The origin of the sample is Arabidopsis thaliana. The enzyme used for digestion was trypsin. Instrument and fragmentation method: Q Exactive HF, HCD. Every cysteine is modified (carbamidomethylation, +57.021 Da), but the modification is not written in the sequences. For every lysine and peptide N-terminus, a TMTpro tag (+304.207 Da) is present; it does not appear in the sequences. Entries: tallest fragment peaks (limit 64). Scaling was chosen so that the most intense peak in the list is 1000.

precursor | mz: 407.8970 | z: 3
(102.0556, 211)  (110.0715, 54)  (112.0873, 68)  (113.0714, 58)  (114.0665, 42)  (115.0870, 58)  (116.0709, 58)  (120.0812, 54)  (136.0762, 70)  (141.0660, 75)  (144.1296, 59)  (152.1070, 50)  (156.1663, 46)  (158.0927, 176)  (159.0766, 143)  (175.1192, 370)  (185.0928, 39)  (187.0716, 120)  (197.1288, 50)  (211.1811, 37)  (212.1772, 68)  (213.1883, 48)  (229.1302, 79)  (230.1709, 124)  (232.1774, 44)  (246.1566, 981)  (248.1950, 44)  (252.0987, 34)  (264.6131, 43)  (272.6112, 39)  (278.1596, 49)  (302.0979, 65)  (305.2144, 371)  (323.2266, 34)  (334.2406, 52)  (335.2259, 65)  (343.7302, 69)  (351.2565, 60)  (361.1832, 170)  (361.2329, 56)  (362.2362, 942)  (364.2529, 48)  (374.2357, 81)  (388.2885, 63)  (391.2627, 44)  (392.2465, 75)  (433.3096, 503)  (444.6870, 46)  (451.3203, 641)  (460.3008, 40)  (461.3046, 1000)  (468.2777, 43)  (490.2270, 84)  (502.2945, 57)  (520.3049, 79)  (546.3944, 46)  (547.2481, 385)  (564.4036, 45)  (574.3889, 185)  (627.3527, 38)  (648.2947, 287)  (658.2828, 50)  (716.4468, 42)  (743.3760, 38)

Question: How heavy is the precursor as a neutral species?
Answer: Take the m/z, subtract 1.00728, multiply what remains by 3, and you get 1220.669 Da.

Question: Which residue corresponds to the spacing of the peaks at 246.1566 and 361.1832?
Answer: For a gap of 115.0266, the match is aspartate (D), with residue mass 115.0269.

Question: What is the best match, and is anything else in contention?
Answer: GVLTGEDAR
Certainty: confident, 99%

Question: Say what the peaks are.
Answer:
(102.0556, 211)[imm(E)]  (110.0715, 54)[none]  (112.0873, 68)[imm(R-NH3)]  (113.0714, 58)[none]  (114.0665, 42)[none]  (115.0870, 58)[none]  (116.0709, 58)[none]  (120.0812, 54)[none]  (136.0762, 70)[none]  (141.0660, 75)[int. TG-H2O]  (144.1296, 59)[none]  (152.1070, 50)[none]  (156.1663, 46)[none]  (158.0927, 176)[y1-NH3]  (159.0766, 143)[int. TG]  (175.1192, 370)[y1]  (185.0928, 39)[none]  (187.0716, 120)[int. GE]  (197.1288, 50)[none]  (211.1811, 37)[none]  (212.1772, 68)[none]  (213.1883, 48)[none]  (229.1302, 79)[y2-NH3]  (230.1709, 124)[none]  (232.1774, 44)[none]  (246.1566, 981)[y2]  (248.1950, 44)[none]  (252.0987, 34)[none]  (264.6131, 43)[none]  (272.6112, 39)[none]  (278.1596, 49)[none]  (302.0979, 65)[int. GED]  (305.2144, 371)[intact tag]  (323.2266, 34)[none]  (334.2406, 52)[a1]  (335.2259, 65)[none]  (343.7302, 69)[none]  (351.2565, 60)[none]  (361.1832, 170)[y3]  (361.2329, 56)[none]  (362.2362, 942)[b1]  (364.2529, 48)[none]  (374.2357, 81)[none]  (388.2885, 63)[none]  (391.2627, 44)[none]  (392.2465, 75)[none]  (433.3096, 503)[a2]  (444.6870, 46)[none]  (451.3203, 641)[none]  (460.3008, 40)[none]  (461.3046, 1000)[b2]  (468.2777, 43)[none]  (490.2270, 84)[y4]  (502.2945, 57)[none]  (520.3049, 79)[none]  (546.3944, 46)[a3]  (547.2481, 385)[y5]  (564.4036, 45)[none]  (574.3889, 185)[b3]  (627.3527, 38)[none]  (648.2947, 287)[y6]  (658.2828, 50)[none]  (716.4468, 42)[none]  (743.3760, 38)[y7-H2O]

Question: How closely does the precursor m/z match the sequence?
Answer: The deviation from the calculated m/z of 407.8968 is +0.5 ppm.

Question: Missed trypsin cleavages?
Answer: It has none.

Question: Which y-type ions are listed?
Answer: y1, y2, y3, y4, y5 and y6.

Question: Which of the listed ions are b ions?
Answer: b1, b2 and b3.